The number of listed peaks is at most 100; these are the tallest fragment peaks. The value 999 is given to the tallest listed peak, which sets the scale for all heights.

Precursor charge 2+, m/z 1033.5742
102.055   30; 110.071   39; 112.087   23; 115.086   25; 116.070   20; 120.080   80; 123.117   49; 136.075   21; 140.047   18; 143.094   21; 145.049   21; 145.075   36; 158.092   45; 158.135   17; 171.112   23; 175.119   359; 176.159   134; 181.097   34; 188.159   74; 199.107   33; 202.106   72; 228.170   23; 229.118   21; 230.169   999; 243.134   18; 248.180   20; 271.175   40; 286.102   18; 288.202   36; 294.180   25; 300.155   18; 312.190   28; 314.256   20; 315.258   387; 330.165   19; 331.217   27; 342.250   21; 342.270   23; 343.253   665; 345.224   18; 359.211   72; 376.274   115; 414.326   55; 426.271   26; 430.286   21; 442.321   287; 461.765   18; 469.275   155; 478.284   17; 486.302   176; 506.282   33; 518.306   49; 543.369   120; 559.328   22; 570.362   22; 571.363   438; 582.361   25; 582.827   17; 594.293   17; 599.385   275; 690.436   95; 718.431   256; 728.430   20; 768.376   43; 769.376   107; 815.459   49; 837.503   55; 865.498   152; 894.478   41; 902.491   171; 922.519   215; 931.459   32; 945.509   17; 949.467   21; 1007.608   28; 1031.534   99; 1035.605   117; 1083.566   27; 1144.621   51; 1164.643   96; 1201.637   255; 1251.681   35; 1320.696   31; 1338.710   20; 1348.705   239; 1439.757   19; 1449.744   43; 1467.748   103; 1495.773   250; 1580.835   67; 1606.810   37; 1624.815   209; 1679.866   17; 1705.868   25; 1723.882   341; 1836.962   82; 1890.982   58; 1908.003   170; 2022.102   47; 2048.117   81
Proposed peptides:
* (tmt)-IVEFFGIQ(deam)SSELPTIR 99%
Modified residues: a TMT 6/10/11-plex tag on the N-terminus and deamidation on Q8 | Elemental formula: C93[13C]4H153N20[15N]O28 | Theoretical neutral mass: 2065.1298 Da | Error: +1.9 ppm | Explained intensity: 80% | Backbone bonds with an ion: 14 of 15 | From protein: Protein disulfide-isomerase (NEMVEDRAFT_v1g118540, A7SHH5) | Residues: 297-312 | Precursor neutral mass: 2065.134 Da
Explained peaks:
  102.055 immonium E
  112.087 immonium R-NH3
  120.080 immonium F
  158.092 y1-NH3
  171.112 int. GI
  175.119 y1
  181.097 int. PT-H2O
  199.107 int. PT
  229.118 int. VE
  230.169 intact tag
  243.134 int. IQ(deam)
  271.175 y2-NH3
  288.202 y2
  294.180 int. LPT-H2O
  300.155 int. GIQ(deam)
  312.190 int. LPT
  315.258 a1
  330.165 int. IQ(deam)S
  343.253 b1
  414.326 a2
  442.321 b2
  469.275 y4-NH3
  486.302 y4
  543.369 a3
  571.363 b3
  582.361 y5-NH3
  599.385 y5
  690.436 a4
  718.431 b4
  728.430 y6
  815.459 y7
  837.503 a5
  865.498 b5
  902.491 y8
  922.519 b6
  1007.608 a7
  1031.534 y9
  1035.605 b7
  1144.621 y10
  1164.643 b8
  1201.637 y11
  1251.681 b9
  1320.696 b10-H2O
  1338.710 b10
  1348.705 y12
  1439.757 a11
  1449.744 b11-H2O
  1467.748 b11
  1495.773 y13
  1580.835 b12
  1606.810 y14-H2O
  1624.815 y14
  1705.868 y15-H2O
  1723.882 y15

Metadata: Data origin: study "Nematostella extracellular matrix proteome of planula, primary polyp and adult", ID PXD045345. The sample comes from Nematostella vectensis. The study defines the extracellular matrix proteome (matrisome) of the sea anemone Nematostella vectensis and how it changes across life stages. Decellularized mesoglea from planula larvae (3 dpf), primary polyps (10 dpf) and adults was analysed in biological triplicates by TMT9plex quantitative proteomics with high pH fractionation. The sample: material: decellularized mesoglea (extracellular matrix). For digestion, trypsin was used. The measurements were made on Q Exactive.